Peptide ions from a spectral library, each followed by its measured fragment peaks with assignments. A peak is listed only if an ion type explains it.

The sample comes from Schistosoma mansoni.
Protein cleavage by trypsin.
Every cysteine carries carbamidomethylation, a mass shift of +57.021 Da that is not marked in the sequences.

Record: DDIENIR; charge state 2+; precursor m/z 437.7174
644.373/18 y5;531.288/52 y4;513.280/7 y4-H2O;402.246/18 y3;385.221/3 y3-NH3;357.178/3 internal IEN;288.203/5 y2;271.177/3 y2-NH3
244.093/4 internal EN;231.061/9 b2;203.066/9 a2;175.119/22 y1;158.093/3 y1-NH3;112.087/3 imm(R-NH3);102.055/7 imm(E);88.040/10 a1
87.056/3 imm(N);86.097/100 imm(L/I);84.045/6 imm(E-H2O)
Estimated probability: 0.99

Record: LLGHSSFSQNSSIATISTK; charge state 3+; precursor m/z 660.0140
1227.566/6 b12-H2O;1021.555/23 y10;1004.528/5 y10-NH3;957.478/16 b9;939.466/16 b9-H2O;907.509/30 y9;829.420/11 b8;820.477/57 y8
811.411/22 b8-H2O;742.388/28 b7;733.444/45 y7;724.377/14 b7-H2O;714.394/4 a7;620.362/100 y6;602.353/6 y6-H2O;595.321/8 b6
549.324/31 y5;508.288/9 b5;448.277/19 y4;421.257/10 b4;393.260/10 a4;373.209/8 internal SIAT;335.193/42 y3;248.161/13 y2
227.176/10 b2;216.098/9 internal SQ;201.124/12 internal SI;199.180/30 a2;195.088/7 internal GH;173.128/17 internal SI-CO;147.113/17 y1
Estimated probability: 0.99

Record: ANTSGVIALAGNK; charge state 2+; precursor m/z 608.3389
1030.589/27 y11;929.544/44 y10;842.511/54 y9;785.487/18 y8;686.420/74 y7;626.312/3 b7-NH3;573.336/55 y6;513.231/5 b6-NH3
512.246/4 b6-H2O;502.298/32 y5;389.214/39 y4;356.157/3 b4-H2O;341.219/4 internal GVIA;318.177/26 y3;287.136/11 b3;270.108/3 b3-NH3
269.125/6 b3-H2O;261.156/9 y2;244.130/9 y2-NH3;216.098/9 internal NT;186.088/51 b2;185.129/7 internal IA;169.061/22 b2-NH3;147.113/7 y1
130.086/4 y1-NH3;129.102/100 y1-H2O;87.056/3 imm(N);86.097/25 imm(L/I);84.081/29 imm(K-NH3)
Estimated probability: 0.99

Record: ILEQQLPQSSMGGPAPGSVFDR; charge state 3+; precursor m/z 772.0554
1364.629/11 y14;1277.597/8 y13;1190.564/9 y12;1059.524/50 y11;1002.501/16 y10;945.480/42 y9;848.425/9 y8;777.390/100 y7
760.362/4 y7-NH3;725.420/23 b6;708.398/4 b6-NH3;707.409/2 b6-H2O;697.425/2 a6;680.337/15 y6;623.316/7 y5;612.336/16 b5
603.280/2 internal PGSVFD;595.314/2 b5-NH3;594.327/1 b5-H2O;536.284/2 y4;499.251/6 internal LEQQ;484.277/2 b4;466.267/4 b4-H2O;437.215/4 y3
400.184/2 internal PQSS;386.167/3 internal EQQ;371.194/2 internal LEQ;370.209/2 internal QQL;368.157/6 internal EQQ-H2O;356.219/2 b3;353.182/4 internal LEQ-H2O;341.183/2 internal PGSV
323.172/1 internal GPAP;313.151/6 internal PQS;295.140/4 internal PQS-H2O;283.141/3 internal GGPA;258.109/2 internal EQ;257.124/4 internal QQ;243.133/3 internal LE;242.150/1 internal QL
242.114/2 internal PGS;240.098/4 internal EQ-H2O;227.176/7 b2;226.119/16 internal PQ;215.139/1 internal LE-CO;212.103/5 internal GGP;199.181/8 a2;175.119/18 y1
169.097/4 internal PA
Estimated probability: 0.99

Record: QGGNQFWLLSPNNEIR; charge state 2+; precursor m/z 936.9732
1516.788/4 y12;1388.739/28 y11;1241.664/82 y10;1055.585/96 y9;942.501/79 y8;931.442/2 b8;914.414/3 b8-NH3;913.436/3 b8-H2O
829.416/100 y7;812.394/3 y7-NH3;801.333/13 b7-NH3;742.385/64 y6;725.358/2 y6-NH3;645.336/2 y5;615.253/39 b6-NH3;614.270/3 b6-H2O
531.288/3 y4;468.185/42 b5-NH3;467.200/4 b5-H2O;455.188/4 internal PNNE;357.152/11 b4;340.124/10 b4-NH3;339.142/4 b4-H2O;288.203/14 y2
276.134/2 internal QF;243.109/8 b3;226.082/5 b3-NH3;212.104/2 internal PN;175.119/15 y1;158.092/2 a2
Estimated probability: 0.99